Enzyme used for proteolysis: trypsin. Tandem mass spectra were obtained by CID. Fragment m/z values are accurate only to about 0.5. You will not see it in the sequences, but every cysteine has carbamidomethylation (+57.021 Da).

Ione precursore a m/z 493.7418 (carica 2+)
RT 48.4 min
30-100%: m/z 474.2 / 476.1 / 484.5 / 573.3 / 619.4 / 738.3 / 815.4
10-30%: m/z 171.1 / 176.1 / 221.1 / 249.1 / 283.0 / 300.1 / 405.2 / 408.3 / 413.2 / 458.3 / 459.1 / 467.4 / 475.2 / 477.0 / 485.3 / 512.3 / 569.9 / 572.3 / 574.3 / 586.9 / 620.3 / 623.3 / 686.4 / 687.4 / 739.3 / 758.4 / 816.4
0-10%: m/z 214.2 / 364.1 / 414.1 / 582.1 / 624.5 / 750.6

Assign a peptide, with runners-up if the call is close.
1. FTDFAMVR, probable

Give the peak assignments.
* 405.2 = y3
* 476.1 = y4
* 623.3 = y5
* 738.3 = y6
* 249.1 = b2
* 364.1 = b3
* 582.1 = b5
* 221.1 = a2
* 484.5 = prec-H2O²⁺
* 477.0 = y4 13C
* 624.5 = y5 13C
* 739.3 = y6 13C